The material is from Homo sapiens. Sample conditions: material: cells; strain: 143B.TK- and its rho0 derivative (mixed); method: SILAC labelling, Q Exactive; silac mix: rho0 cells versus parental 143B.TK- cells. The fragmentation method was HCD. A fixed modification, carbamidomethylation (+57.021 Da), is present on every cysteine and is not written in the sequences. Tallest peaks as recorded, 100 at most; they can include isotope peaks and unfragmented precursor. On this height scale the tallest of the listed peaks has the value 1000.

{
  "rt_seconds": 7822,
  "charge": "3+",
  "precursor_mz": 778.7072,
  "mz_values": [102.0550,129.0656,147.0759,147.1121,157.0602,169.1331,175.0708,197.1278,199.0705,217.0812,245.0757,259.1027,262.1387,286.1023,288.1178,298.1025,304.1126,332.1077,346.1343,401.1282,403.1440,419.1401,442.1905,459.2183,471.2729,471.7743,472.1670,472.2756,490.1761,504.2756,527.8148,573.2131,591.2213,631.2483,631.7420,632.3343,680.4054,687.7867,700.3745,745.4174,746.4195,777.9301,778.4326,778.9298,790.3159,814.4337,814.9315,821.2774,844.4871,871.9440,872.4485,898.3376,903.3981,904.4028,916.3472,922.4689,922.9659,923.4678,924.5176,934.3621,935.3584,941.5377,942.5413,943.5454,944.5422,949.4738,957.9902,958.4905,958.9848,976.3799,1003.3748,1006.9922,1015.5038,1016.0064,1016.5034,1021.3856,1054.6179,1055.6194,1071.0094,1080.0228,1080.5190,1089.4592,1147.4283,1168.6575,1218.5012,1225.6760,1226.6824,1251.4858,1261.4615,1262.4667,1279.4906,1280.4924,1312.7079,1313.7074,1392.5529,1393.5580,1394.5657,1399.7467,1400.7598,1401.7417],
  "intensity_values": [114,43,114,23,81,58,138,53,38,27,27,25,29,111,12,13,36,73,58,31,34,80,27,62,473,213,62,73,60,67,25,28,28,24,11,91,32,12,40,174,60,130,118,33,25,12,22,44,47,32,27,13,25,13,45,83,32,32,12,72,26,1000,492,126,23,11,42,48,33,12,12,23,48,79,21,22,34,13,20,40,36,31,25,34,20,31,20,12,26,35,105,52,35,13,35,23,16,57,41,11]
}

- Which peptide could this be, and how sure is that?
  SSEDATDDISSGNIPVLQKDKD [fairly confident, 90%]

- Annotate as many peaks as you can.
  m/z 175.0708: b2
m/z 102.0550: Imm-E
m/z 147.0759: a2
m/z 286.1023: b3-H2O
m/z 1279.4906: b13
m/z 157.0602: b2-H2O
m/z 419.1401: b4
m/z 332.1077: int. SED
m/z 934.3621: b9
m/z 472.1670: b5-H2O
m/z 490.1761: b5
m/z 346.1343: int. SSGN
m/z 1280.4924: b13 isotope
m/z 916.3472: b9-H2O
m/z 821.2774: b8
m/z 304.1126: b3
m/z 1262.4667: b13-NH3
m/z 403.1440: int. SEDA
m/z 401.1282: b4-H2O
m/z 262.1387: y2
m/z 591.2213: b6
m/z 573.2131: b6-H2O
m/z 935.3584: b9 isotope
m/z 1147.4283: b12-H2O
m/z 259.1027: int. SGN
m/z 1006.9922: y19-H2O++
m/z 1021.3856: b10
m/z 814.9315: y15++
m/z 1251.4858: a13
m/z 1003.3748: b10-H2O
m/z 924.5176: y8-H2O
m/z 288.1178: int. DAT
m/z 949.4738: y18-H2O++

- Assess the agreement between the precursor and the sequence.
  The theoretical m/z is 778.7030, which gives an error of +5.4 ppm.

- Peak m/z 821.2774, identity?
  The signal at m/z 821.2774 corresponds to b8, namely the first 8 residues (SSEDATDD), charge 1+.

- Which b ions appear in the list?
  b2, b3, b4, b5, b6, b8, b9, b10 and b13.